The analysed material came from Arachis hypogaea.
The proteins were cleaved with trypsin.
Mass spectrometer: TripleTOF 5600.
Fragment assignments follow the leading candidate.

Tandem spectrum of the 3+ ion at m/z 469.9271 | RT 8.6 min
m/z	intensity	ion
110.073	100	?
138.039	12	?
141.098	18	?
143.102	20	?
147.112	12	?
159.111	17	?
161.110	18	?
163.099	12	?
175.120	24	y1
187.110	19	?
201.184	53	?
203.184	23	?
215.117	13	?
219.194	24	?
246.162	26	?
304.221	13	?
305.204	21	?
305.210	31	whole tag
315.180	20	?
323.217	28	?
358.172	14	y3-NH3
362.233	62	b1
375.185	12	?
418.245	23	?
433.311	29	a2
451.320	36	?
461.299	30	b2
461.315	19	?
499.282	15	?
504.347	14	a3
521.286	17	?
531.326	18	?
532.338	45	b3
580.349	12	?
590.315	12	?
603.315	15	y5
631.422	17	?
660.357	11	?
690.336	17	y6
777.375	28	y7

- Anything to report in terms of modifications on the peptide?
  Yes (an iTRAQ 8-plex tag on the N-terminus).

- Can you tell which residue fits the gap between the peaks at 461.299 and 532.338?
  The gap is 71.039, which matches alanine (A), residue mass 71.037.

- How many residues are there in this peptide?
  It has 11 residues.

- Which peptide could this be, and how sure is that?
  {"(itraq8)-GVAVSSVEEAR": 0.99}